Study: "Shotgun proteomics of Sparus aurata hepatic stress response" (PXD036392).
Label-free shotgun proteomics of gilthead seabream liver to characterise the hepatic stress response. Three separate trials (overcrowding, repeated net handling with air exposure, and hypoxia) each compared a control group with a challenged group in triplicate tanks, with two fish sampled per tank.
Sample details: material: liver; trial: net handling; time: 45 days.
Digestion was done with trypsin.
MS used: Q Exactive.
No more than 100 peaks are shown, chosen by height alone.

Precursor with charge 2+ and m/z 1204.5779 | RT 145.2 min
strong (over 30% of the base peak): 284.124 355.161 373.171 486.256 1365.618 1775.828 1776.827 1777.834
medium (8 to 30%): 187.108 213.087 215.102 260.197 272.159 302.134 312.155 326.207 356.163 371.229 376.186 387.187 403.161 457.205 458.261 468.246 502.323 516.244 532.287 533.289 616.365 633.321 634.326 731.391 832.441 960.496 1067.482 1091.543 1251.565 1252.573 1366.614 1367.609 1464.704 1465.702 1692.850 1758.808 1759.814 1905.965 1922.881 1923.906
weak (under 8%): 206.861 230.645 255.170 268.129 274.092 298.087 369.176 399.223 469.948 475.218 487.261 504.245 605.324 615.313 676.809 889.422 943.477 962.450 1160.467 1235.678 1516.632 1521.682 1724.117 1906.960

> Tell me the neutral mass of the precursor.
The calculation (m/z − 1.00728) × 2 returns 2407.141 Da.

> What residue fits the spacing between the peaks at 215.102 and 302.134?
A difference of 87.032 is observed; it matches serine (S), residue mass 87.032.

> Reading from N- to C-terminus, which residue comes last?
K, that is, lysine.

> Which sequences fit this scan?
DVSALFPDVVNC[Carbamidomethyl]MQTDNLELK [secure, 99%]

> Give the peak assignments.
- a2, 187.11
- PD internal, 213.09
- b2, 215.10
- y2, 260.20
- SAL internal, 272.16
- b3-H2O, 284.12
- b3, 302.13
- PDV internal, 312.16
- b4-H2O, 355.16
- b4-H2O isotope, 356.16
- y3-H2O, 371.23
- b4, 373.17
- a5, 458.26
- b5-H2O, 468.25
- b5, 486.26
- b5 isotope, 487.26
- y4, 502.32
- a6, 605.32
- b6-H2O, 615.31
- y5, 616.37
- b6, 633.32
- y6, 731.39
- y7, 832.44
- y8-NH3, 943.48
- y8, 960.50
- y9, 1091.54
- y10, 1251.57
- y10 isotope, 1252.57
- y11, 1365.62
- y11 isotope, 1366.61
- y11 2nd isotope, 1367.61
- y15-NH3, 1758.81
- y15-NH3 isotope, 1759.81
- y15, 1775.83
- y15 isotope, 1776.83
- y15 2nd isotope, 1777.83
- y16, 1922.88

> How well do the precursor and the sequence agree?
We calculate m/z 1204.5773, so the error is +0.5 ppm.

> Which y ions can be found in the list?
y2, y4, y5, y6, y7, y8, y9, y10, y11, y15 and y16.

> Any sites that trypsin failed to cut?
No.